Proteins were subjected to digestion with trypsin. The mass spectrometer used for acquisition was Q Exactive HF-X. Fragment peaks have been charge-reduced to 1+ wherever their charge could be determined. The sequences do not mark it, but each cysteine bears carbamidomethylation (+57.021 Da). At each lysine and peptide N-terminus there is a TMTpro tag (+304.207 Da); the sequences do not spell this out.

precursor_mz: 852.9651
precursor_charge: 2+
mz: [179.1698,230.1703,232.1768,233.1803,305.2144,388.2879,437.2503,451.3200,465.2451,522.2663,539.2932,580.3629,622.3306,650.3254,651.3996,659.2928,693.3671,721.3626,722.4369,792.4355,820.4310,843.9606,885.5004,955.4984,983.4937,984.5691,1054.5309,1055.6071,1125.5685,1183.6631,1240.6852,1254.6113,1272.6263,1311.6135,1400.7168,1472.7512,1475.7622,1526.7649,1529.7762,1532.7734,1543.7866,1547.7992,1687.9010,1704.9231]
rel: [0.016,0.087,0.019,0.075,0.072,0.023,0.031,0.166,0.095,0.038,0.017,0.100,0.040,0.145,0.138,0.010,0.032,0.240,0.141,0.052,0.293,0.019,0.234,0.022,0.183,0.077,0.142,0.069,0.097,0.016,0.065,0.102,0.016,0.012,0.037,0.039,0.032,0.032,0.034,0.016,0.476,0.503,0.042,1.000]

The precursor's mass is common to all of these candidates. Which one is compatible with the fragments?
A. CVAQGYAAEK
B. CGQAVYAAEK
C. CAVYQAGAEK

B.

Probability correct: 99%
Marked peaks:
- 305.2144: tag ion
- 437.2503: a1
- 451.3200: y1
- 465.2451: b1
- 522.2663: b2
- 580.3629: y2
- 622.3306: a3
- 650.3254: b3
- 651.3996: y3
- 693.3671: a4
- 721.3626: b4
- 722.4369: y4
- 792.4355: a5
- 820.4310: b5
- 843.9606: precursor-H2O++
- 885.5004: y5
- 955.4984: a6
- 983.4937: b6
- 984.5691: y6
- 1054.5309: b7
- 1055.6071: y7
- 1125.5685: b8
- 1183.6631: y8
- 1240.6852: y9
- 1254.6113: b9
- 1704.9231: precursor